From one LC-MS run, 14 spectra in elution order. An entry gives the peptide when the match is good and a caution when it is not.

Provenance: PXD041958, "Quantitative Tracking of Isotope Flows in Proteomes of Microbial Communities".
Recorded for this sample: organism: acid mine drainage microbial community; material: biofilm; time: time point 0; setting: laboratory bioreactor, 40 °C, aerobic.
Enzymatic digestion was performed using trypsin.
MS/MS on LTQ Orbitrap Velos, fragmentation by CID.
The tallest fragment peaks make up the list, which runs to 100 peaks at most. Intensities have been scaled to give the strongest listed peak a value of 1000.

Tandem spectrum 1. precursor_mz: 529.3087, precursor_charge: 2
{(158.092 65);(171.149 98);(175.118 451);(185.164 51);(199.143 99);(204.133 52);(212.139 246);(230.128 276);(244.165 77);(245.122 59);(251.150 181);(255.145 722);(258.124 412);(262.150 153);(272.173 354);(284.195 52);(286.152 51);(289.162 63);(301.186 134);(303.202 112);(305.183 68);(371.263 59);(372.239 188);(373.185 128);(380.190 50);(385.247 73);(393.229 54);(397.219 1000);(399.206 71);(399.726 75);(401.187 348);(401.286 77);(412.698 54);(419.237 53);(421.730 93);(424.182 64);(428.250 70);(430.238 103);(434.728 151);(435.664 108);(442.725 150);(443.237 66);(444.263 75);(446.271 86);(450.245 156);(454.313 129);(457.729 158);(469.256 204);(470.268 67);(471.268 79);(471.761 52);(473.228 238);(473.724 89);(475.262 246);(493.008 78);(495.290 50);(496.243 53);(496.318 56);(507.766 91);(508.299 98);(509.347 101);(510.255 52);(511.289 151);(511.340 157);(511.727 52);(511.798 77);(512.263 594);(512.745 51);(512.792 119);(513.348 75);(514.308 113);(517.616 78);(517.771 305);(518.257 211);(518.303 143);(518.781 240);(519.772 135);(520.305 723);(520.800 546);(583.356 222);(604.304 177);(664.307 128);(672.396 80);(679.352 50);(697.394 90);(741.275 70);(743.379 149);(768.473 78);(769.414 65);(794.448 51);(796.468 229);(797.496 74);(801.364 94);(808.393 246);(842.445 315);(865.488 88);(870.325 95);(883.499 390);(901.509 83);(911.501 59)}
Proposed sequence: VVVRENVSR, medium, 75%
Measured neutral mass: 1056.603 Da
Fragment matches: y1-NH3 158.092, a2 171.149, y1 175.118, b2 199.143, y2-NH3 245.122, y2 262.150, y7-NH3²⁺ 421.730, y7²⁺ 430.238, b4 454.313, y4 475.262, prec-H2O²⁺ 520.305, prec-NH3²⁺ 520.800, b5 583.356, y5 604.304, b6 697.394, y6-NH3 743.379, a7 768.473, b7 796.468, y7-NH3 842.445, b8-H2O 865.488, b8 883.499

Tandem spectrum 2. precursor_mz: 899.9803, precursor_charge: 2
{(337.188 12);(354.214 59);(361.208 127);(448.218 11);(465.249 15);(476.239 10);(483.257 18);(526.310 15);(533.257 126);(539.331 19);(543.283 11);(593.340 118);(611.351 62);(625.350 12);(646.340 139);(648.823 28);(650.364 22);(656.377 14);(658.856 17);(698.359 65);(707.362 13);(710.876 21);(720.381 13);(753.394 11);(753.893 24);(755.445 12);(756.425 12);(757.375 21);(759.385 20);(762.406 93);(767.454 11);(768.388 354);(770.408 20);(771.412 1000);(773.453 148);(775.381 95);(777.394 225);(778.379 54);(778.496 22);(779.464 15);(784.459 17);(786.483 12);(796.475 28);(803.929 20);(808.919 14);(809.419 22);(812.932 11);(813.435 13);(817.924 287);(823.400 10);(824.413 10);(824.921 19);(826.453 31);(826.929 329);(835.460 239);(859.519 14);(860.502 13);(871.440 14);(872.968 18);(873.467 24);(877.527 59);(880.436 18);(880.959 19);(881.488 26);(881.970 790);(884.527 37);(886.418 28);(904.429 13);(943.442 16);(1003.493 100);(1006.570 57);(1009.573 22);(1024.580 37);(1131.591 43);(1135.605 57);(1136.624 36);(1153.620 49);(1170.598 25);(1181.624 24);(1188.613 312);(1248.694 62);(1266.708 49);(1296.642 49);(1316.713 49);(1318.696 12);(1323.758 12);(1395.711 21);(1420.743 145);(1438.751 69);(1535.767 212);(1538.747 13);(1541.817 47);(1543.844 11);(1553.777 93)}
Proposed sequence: EKPQKGKVEEIGDDVK, high, 99%
PTMs: none | Calculated mass: 1797.9472 Da | Measured neutral mass: 1797.946 Da
Fragment matches: b3-H2O 337.188, KPQ internal 354.214, y3 361.208, b4-H2O 465.249, y4 476.239, b4 483.257, y5 533.257, PQKGK internal 539.331, b5-H2O 593.340, b5 611.351, y6 646.340, b6-H2O 650.364, y12²⁺ 658.856, b13-H2O²⁺ 710.876, y7-H2O 757.375, y14-H2O²⁺ 762.406, b14-H2O²⁺ 768.388, y14²⁺ 771.412, y7 775.381, b14²⁺ 777.394, b7 796.475, b15-H2O²⁺ 817.924, y15-H2O²⁺ 826.453, b15²⁺ 826.929, y15²⁺ 835.460, b8-H2O 877.527, y8-H2O 886.418, y8 904.429, y9 1003.493, b9-H2O 1006.570, b9 1024.580, y10 1131.591, b10-H2O 1135.605, b10 1153.620, y11-H2O 1170.598, y11 1188.613, b11-H2O 1248.694, b11 1266.708, y12 1316.713, b13-H2O 1420.743, b13 1438.751, b14-H2O 1535.767, y14 1541.817, b14 1553.777

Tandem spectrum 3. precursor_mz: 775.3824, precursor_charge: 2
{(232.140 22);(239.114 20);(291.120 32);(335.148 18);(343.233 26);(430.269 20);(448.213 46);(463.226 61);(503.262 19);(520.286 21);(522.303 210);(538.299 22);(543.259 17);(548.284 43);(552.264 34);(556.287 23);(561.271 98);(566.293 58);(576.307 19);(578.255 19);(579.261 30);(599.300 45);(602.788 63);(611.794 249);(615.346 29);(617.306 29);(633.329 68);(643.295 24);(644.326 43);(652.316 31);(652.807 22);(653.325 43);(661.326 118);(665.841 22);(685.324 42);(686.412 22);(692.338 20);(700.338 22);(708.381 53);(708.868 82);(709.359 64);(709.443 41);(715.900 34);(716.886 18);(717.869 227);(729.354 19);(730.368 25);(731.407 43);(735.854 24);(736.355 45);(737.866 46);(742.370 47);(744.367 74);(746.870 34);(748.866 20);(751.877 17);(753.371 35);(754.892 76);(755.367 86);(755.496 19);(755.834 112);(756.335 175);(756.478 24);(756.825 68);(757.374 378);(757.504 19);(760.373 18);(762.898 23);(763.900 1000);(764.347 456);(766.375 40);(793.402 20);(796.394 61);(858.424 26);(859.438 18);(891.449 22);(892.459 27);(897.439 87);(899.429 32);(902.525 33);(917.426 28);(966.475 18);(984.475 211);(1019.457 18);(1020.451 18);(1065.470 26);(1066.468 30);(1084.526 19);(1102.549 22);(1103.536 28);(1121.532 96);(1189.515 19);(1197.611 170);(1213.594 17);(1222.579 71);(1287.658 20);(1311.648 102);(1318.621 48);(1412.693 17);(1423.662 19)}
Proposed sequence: HTNPEINEGGASPVK, fairly high, 90%
PTMs: none | Calculated mass: 1548.7532 Da | Measured neutral mass: 1548.750 Da
Fragment matches: b2 239.114, b3-H2O 335.148, y3 343.233, y4 430.269, b5 579.261, y12²⁺ 599.300, y7 615.346, b13²⁺ 652.807, b6 692.338, prec-H2O²⁺ 766.375, y9 858.424, b8-H2O 917.426, b12-H2O 1189.515, y12 1197.611, y13 1311.648, y14 1412.693

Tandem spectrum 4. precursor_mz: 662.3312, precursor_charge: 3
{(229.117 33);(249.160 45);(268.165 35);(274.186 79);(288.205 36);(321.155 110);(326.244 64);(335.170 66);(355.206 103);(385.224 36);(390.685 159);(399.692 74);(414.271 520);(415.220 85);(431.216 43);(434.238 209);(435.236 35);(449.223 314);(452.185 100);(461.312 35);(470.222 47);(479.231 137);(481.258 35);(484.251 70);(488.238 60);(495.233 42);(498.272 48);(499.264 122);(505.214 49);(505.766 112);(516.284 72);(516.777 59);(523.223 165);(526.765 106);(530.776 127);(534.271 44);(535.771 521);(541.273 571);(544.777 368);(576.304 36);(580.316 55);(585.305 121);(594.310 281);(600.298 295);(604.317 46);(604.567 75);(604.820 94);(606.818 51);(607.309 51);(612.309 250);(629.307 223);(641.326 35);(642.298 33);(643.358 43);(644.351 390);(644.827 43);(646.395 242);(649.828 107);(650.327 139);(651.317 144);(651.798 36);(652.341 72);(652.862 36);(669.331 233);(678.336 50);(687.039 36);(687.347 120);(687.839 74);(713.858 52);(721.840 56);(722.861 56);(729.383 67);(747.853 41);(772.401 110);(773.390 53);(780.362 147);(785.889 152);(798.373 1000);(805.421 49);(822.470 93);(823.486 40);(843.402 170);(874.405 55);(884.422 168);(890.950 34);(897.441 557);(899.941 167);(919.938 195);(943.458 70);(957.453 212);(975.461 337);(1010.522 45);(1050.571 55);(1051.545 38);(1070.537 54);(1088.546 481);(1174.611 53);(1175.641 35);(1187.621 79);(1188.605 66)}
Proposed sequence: no confident match
Measured neutral mass: 1983.972 Da

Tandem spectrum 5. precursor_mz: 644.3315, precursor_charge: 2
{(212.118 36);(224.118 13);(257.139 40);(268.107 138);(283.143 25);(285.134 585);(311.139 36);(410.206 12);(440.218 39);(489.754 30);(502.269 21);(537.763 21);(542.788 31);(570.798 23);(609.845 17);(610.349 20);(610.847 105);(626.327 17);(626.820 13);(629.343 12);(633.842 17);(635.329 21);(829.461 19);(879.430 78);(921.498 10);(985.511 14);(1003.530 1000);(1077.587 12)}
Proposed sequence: FHPEETLSTVK, low, 60%
Measured neutral mass: 1286.648 Da
Fragment matches: a2 257.139, b2 285.134, y9²⁺ 502.269, y10²⁺ 570.798, prec-H2O²⁺ 635.329, y9-H2O 985.511, y9 1003.530

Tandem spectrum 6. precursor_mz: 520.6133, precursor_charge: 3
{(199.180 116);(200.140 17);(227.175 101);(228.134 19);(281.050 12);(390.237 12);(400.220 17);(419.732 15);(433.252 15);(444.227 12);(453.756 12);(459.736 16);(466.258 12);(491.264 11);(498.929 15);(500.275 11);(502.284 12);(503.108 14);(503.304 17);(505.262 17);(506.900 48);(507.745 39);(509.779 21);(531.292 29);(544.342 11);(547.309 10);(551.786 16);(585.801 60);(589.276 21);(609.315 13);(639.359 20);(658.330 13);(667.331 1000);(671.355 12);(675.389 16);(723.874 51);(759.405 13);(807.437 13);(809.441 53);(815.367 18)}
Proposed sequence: LLYDGSHVMGLVAGK, fairly high, 90%
PTMs: none | Calculated mass: 1558.8177 Da | Measured neutral mass: 1558.818 Da
Fragment matches: a2 199.180, b2 227.175, VAG internal 228.134, b3 390.237, y10-NH3²⁺ 491.264, b4 505.262, y6 544.342, y12²⁺ 585.801, y13-H2O²⁺ 658.330, y13²⁺ 667.331, y7 675.389, y14²⁺ 723.874

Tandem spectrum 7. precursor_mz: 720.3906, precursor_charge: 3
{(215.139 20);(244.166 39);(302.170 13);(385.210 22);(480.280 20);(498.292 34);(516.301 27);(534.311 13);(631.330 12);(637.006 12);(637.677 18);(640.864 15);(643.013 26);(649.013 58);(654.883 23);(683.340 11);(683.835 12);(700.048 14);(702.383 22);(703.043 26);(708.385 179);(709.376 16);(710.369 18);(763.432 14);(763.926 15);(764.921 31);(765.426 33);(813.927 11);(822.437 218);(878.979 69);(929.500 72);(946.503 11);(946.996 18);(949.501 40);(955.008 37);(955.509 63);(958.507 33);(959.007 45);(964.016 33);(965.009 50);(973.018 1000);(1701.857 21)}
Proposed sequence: TISTLDTFVNSPKLPSVDPK, fairly high, 90%
PTMs: none | Calculated mass: 2158.1522 Da | Measured neutral mass: 2158.150 Da
Fragment matches: b2 215.139, y2 244.166, b3 302.170, b4-H2O 385.210, b5-H2O 498.292, b5 516.301, y10²⁺ 534.311, b6 631.330, y12²⁺ 640.864, y18³⁺ 649.013, y14²⁺ 764.921, y14²⁺ isotope 765.426, y15-NH3²⁺ 813.927, y15²⁺ 822.437, y16²⁺ 878.979, y17²⁺ 929.500, b18-H2O²⁺ 949.501, b18²⁺ 958.507, b18²⁺ isotope 959.007, y18-H2O²⁺ 964.016, y18²⁺ 973.018

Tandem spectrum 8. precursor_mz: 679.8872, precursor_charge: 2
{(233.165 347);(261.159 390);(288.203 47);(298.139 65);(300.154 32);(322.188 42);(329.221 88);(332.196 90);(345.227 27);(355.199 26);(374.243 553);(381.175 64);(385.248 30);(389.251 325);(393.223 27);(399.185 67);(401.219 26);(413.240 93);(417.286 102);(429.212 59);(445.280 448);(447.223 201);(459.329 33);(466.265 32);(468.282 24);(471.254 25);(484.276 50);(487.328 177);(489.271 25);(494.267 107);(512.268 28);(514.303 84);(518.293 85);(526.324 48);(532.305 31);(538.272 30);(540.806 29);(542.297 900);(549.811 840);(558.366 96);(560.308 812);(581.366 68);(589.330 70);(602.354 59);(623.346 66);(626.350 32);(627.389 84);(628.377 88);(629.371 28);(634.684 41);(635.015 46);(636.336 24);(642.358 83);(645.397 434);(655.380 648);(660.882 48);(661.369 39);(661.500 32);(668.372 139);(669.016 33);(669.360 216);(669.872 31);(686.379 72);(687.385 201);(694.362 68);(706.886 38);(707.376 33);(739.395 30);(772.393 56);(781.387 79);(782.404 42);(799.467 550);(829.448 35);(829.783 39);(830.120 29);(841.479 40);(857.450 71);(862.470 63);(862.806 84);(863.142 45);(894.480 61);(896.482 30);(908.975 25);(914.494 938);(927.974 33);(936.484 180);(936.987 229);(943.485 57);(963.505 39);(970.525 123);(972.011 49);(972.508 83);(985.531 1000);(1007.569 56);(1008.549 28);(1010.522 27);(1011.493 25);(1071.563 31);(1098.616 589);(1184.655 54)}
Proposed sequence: LFIADIPAETLR, high, 99%
PTMs: none | Calculated mass: 1357.7606 Da | Measured neutral mass: 1357.760 Da
Fragment matches: a2 233.165, b2 261.159, y2 288.203, PAE internal 298.139, IAD internal 300.154, FIA internal 332.196, b3 374.243, y3 389.251, PAET internal 399.185, IADI internal 413.240, a4 417.286, b4 445.280, FIAD internal 447.223, PAETL internal 512.268, y4 518.293, y10-H2O²⁺ 540.806, b5-H2O 542.297, y10²⁺ 549.811, b5 560.308, y5 589.330, y11²⁺ 623.346, b6-H2O 655.380, y6-H2O 668.372, y6-NH3 669.360, y6 686.379, y7 799.467, b8 841.479, y8-H2O 896.482, y8 914.494, b9 970.525, y9 985.531, b10 1071.563, y10 1098.616, b11 1184.655

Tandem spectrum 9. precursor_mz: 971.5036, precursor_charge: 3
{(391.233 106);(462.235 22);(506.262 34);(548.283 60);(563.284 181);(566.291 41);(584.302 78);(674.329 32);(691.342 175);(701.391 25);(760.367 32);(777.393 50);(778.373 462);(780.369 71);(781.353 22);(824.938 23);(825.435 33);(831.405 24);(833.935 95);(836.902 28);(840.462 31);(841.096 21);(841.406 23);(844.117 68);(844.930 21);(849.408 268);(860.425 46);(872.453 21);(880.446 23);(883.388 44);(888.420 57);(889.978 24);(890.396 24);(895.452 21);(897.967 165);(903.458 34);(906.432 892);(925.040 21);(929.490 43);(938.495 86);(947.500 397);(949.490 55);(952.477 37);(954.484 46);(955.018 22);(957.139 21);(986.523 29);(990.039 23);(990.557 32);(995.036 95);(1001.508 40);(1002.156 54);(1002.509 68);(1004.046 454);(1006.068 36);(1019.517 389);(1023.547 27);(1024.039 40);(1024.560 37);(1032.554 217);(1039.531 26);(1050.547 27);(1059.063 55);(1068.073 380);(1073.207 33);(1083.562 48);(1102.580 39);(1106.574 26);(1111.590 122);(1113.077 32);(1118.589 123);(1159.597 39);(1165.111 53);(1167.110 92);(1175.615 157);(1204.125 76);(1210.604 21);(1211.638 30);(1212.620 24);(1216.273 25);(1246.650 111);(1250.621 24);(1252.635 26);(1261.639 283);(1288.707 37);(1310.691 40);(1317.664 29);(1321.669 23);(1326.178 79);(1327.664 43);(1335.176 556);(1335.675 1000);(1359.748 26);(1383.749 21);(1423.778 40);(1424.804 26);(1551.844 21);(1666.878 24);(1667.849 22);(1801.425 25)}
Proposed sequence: AGPSTGLPTKTEQGDLLQVLGASQGDFPK, fairly high, 90%
PTMs: none | Calculated mass: 2911.4927 Da | Measured neutral mass: 2911.489 Da
Fragment matches: y3 391.233, y4 506.262, y5 563.284, b7-H2O 566.291, b7 584.302, y6 691.342, y7-H2O 760.367, b16²⁺ 777.393, y7 778.373, b17-H2O²⁺ 824.938, b17-NH3²⁺ 825.435, y8-H2O 831.405, b17²⁺ 833.935, y8 849.408, y9-H2O 888.420, b18²⁺ 897.967, y9 906.432, b19-H2O²⁺ 938.495, b19²⁺ 947.500, b20-H2O²⁺ 995.036, y10-H2O 1001.508, b20²⁺ 1004.046, y10 1019.517, b21-H2O²⁺ 1023.547, b21-NH3²⁺ 1024.039, b21²⁺ 1032.554, b22-H2O²⁺ 1059.063, b22²⁺ 1068.073, b23-H2O²⁺ 1102.580, b23²⁺ 1111.590, y11 1118.589, y22²⁺ 1165.111, b24-NH3²⁺ 1167.110, b24²⁺ 1175.615, b25²⁺ 1204.125, y12 1246.650, b13-H2O 1250.621, b26-H2O²⁺ 1252.635, b26²⁺ 1261.639, b27-H2O²⁺ 1326.178, b27²⁺ 1335.176, y26-NH3²⁺ 1335.675, y13 1359.748, b17 1666.878

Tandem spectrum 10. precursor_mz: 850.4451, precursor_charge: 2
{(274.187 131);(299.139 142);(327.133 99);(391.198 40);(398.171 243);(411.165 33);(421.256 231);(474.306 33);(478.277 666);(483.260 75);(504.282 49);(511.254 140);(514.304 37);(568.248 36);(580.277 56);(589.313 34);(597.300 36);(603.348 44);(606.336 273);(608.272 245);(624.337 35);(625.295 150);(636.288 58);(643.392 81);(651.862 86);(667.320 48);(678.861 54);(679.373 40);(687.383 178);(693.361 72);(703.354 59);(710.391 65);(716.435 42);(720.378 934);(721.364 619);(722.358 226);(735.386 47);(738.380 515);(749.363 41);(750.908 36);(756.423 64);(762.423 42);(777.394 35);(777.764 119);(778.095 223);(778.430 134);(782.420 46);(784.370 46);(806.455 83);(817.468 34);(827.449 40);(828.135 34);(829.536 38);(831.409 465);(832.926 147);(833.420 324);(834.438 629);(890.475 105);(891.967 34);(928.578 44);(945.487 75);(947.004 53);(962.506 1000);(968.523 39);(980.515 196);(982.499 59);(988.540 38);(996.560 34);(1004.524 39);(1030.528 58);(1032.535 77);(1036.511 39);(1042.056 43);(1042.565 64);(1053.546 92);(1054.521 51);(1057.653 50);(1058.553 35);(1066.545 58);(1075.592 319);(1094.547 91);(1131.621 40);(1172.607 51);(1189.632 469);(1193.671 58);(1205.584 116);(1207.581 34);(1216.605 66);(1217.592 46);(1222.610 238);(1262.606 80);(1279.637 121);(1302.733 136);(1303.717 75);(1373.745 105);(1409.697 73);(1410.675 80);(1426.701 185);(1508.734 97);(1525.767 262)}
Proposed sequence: YYALNLIENQGFVR, high, 99%
PTMs: none | Calculated mass: 1698.8730 Da | Measured neutral mass: 1698.876 Da
Fragment matches: y2 274.187, a2 299.139, b2 327.133, b3 398.171, y3 421.256, y4 478.277, a4 483.260, b4 511.254, y5-NH3 589.313, a5 597.300, y5 606.336, b5-NH3 608.272, b5 625.295, y11²⁺ 651.862, y12-NH3²⁺ 678.861, y12²⁺ 687.383, y6-NH3 703.354, a6 710.391, y6 720.378, b6 738.380, y7-H2O 831.409, b7-NH3 834.438, y8-NH3 945.487, y8 962.506, b8 980.515, y9-NH3 1058.553, y9 1075.592, b9 1094.547, y10-NH3 1172.607, y10 1189.632, b10-NH3 1205.584, b10 1222.610, b11-NH3 1262.606, b11 1279.637, y12 1373.745, b12 1426.701, b13-NH3 1508.734, b13 1525.767

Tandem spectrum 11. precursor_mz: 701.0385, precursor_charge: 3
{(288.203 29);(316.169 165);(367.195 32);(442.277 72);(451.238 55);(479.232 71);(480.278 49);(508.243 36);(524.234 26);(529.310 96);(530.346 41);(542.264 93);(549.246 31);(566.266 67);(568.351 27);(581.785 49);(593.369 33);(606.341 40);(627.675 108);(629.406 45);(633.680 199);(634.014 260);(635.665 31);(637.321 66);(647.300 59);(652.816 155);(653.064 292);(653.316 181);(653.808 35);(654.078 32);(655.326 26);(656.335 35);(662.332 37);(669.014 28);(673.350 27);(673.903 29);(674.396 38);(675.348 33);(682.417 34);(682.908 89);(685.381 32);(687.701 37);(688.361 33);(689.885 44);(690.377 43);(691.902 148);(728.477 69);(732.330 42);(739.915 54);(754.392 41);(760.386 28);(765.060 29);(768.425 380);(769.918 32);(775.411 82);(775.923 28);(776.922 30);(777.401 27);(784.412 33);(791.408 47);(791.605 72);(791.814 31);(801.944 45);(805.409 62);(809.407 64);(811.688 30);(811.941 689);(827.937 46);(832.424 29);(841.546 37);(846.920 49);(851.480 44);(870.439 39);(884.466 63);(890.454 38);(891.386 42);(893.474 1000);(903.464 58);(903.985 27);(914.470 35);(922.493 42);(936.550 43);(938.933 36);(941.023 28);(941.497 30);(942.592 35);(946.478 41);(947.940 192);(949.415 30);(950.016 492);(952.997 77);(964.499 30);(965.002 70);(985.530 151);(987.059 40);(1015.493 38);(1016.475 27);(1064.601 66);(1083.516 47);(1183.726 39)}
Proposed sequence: MAIYSGDDLLTHPILSIGGK, fairly high, 90%
PTMs: none | Calculated mass: 2100.0925 Da | Measured neutral mass: 2100.094 Da
Fragment matches: b3 316.169, a4 451.238, b4 479.232, b5 566.266, y11²⁺ 568.351, y18³⁺ 633.680, y18³⁺ isotope 634.014, y14²⁺ 739.915, y15²⁺ 768.425, y16²⁺ 811.941, y17-H2O²⁺ 884.466, y17²⁺ 893.474, y18-NH3²⁺ 941.497, y18²⁺ 950.016, y19²⁺ 985.530

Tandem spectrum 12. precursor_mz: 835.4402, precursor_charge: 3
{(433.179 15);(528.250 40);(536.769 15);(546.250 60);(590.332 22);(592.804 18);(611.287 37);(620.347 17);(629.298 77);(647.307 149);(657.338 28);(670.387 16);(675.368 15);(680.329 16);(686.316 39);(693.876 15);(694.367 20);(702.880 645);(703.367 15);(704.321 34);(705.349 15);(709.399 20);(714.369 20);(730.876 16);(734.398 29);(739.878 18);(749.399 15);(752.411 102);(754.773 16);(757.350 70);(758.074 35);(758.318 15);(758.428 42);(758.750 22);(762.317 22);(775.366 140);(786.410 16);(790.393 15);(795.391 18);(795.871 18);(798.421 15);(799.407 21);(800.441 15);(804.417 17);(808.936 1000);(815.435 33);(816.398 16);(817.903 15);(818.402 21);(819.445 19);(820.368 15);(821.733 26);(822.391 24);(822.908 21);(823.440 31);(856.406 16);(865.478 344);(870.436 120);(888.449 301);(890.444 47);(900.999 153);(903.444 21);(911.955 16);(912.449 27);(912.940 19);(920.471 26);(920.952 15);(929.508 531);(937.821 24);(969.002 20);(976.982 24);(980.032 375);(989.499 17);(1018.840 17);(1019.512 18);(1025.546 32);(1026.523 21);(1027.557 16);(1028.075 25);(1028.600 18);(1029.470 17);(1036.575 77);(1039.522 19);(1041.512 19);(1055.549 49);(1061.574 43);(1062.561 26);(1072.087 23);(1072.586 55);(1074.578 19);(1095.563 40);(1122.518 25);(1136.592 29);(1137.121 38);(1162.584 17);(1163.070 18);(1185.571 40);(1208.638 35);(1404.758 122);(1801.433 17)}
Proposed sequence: TMEALTGALPEPVAIDASLSSFRK, fairly high, 90%
PTMs: none | Calculated mass: 2503.2992 Da | Measured neutral mass: 2503.299 Da
Fragment matches: b4 433.179, b5-H2O 528.250, b6-H2O 629.298, b6 647.307, b7-H2O 686.316, b7 704.321, b8-H2O 757.350, y22³⁺ 758.074, b8 775.366, y15²⁺ 808.936, y16²⁺ 865.478, b9-H2O 870.436, b9 888.449, y17²⁺ 900.999, y18²⁺ 929.508, y19²⁺ 980.032, y20-H2O²⁺ 1027.557, y20²⁺ 1036.575, y21²⁺ 1072.087, y21²⁺ isotope 1072.586

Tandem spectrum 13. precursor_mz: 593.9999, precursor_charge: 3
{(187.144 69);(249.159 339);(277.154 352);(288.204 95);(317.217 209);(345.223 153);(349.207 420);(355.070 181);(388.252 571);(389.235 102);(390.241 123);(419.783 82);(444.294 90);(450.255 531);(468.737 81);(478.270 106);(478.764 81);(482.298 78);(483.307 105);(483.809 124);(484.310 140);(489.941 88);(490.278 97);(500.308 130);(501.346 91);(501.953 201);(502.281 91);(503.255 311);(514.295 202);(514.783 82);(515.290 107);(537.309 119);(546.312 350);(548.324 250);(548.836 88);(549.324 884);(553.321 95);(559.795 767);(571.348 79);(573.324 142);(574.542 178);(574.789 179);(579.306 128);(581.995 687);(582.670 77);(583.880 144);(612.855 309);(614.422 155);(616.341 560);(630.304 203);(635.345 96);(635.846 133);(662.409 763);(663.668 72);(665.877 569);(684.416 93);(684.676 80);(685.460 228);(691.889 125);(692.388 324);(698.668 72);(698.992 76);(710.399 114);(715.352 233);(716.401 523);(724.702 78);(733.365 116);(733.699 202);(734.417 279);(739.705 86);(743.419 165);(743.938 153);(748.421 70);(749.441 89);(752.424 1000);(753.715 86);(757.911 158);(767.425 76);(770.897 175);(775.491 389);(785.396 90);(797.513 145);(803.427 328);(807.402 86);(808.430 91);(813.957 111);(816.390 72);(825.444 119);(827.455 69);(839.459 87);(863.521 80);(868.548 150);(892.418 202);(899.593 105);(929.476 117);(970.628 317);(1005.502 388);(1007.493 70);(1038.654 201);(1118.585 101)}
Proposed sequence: YLPAQDFGILIVTTTK, fairly high, 90%
PTMs: none | Calculated mass: 1778.9818 Da | Measured neutral mass: 1778.978 Da
Fragment matches: a2 249.159, b2 277.154, y3 349.207, y7²⁺ 388.252, y4 450.255, y14³⁺ 501.953, y5 549.324, y6 662.409, y14-H2O²⁺ 743.419, y14²⁺ 752.424, y7 775.491, b8 892.418, b9 1005.502, b10 1118.585

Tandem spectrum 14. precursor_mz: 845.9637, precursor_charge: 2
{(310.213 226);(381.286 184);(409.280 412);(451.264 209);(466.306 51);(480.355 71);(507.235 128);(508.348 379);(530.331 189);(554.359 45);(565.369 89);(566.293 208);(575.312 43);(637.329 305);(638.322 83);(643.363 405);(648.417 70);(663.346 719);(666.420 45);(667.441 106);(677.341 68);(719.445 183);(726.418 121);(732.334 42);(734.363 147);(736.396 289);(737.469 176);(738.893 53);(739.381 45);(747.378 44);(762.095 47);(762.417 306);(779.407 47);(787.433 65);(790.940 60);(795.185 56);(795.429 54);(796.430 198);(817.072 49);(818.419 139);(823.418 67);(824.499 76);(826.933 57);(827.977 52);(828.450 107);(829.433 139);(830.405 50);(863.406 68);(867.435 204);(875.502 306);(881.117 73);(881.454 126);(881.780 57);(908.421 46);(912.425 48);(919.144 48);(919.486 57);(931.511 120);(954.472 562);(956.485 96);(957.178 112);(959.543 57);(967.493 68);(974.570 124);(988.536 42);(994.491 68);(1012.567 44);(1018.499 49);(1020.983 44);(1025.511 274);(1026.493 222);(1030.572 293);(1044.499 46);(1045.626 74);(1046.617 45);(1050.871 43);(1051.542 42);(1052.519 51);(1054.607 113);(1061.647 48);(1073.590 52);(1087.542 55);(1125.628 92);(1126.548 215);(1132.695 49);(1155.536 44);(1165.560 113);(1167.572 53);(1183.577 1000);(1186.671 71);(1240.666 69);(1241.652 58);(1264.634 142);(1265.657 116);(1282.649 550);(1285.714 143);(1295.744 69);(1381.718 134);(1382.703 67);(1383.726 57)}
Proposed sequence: VPLVVGTASMVADYLR, high, 99%
PTMs: none | Calculated mass: 1689.9124 Da | Measured neutral mass: 1689.913 Da
Fragment matches: b3 310.213, a4 381.286, b4 409.280, y3 451.264, PLVVG internal 466.306, a5 480.355, b5 508.348, b6 565.369, y4 566.293, y5 637.329, b7-H2O 648.417, b7 666.420, b8-H2O 719.445, y6 736.396, y14-H2O²⁺ 738.893, y14-NH3²⁺ 739.381, y15-H2O²⁺ 787.433, y15²⁺ 796.430, b9 824.499, y7 867.435, y8 954.472, y9 1025.511, b11 1054.607, b12 1125.628, y10 1126.548, y11-H2O 1165.560, y11 1183.577, b13 1240.666, y12-H2O 1264.634, y12 1282.649, y13 1381.718